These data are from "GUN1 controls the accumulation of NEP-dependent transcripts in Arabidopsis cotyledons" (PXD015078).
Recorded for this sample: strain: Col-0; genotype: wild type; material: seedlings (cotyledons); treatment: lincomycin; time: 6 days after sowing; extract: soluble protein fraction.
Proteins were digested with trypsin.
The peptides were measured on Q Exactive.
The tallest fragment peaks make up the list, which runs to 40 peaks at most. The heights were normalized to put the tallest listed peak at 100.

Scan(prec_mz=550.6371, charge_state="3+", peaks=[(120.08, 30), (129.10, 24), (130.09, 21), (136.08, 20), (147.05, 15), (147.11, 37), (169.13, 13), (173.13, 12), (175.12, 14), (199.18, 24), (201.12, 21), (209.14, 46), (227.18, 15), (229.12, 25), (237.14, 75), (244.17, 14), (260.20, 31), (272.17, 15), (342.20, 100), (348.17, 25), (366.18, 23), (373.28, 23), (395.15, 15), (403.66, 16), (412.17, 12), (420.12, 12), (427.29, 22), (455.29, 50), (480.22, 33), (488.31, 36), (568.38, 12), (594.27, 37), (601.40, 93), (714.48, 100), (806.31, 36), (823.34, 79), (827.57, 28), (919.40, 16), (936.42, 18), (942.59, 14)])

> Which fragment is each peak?
147.11: y1 | 260.20: y2 | 373.28: y3 | 488.31: y4 | 601.40: y5 | 714.48: y6 | 827.57: y7 | 942.59: y8 | 237.14: b2 | 366.18: b3 | 480.22: b4 | 594.27: b5 | 823.34: b7 | 412.17: b7++ | 936.42: b8 | 129.10: y1-H2O | 130.09: y1-NH3 | 348.17: b3-H2O | 806.31: b7-NH3 | 403.66: b7-NH3++ | 919.40: b8-NH3 | 209.14: a2 | 199.18: internal-LL-CO | 201.12: internal-VE-CO | 227.18: internal-LL | 229.12: internal-VE | 342.20: internal-DLL | 455.29: internal-DLLL

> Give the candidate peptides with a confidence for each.
HVENNNDLLLDLIK
Certainty: 99%

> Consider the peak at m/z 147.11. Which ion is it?
Ion y1 is the peak at m/z 147.11: the last residue (K), charge 1+.